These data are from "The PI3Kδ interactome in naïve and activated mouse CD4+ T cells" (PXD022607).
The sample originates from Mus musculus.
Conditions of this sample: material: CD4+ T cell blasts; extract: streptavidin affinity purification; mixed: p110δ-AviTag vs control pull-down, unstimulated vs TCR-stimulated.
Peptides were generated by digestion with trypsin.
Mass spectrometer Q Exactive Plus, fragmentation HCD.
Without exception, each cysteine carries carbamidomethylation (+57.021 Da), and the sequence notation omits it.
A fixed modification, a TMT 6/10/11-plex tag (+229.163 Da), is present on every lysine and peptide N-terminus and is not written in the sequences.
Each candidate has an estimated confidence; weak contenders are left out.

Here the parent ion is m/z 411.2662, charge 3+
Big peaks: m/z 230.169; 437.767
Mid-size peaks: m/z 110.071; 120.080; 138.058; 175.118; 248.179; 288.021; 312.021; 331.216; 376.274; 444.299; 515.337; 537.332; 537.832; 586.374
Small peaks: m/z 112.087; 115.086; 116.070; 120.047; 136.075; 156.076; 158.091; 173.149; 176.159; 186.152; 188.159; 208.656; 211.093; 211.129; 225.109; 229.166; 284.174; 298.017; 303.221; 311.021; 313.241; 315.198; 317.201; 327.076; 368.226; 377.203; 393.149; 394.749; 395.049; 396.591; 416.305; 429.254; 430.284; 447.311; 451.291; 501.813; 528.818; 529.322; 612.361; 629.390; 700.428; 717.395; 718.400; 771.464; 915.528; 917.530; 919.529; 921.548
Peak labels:
m/z 376.274: y1+ +K
m/z 394.749: y5++
m/z 451.291: y6++ +I
m/z 331.216: b1+ +T
m/z 444.299: b2+ +I
m/z 515.337: b3+ +A
m/z 586.374: b4+ +A
m/z 629.390: y3-NH3+
m/z 315.198: y3-NH3++
m/z 771.464: y5-NH3+
m/z 303.221: a1+
m/z 416.305: a2+
m/z 112.087: imm(R-NH3)
m/z 230.169: whole tag
Peptide: TIAANRK (prob. 0.98)
Elemental formula: C48[13C]8H100N14[15N]2O14 | Calculated mass: 1230.7814 Da | Cleavages seen: 5 of 6 | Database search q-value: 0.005 | Protein's organism: Mus musculus | Stretches of unproven order: N5-R6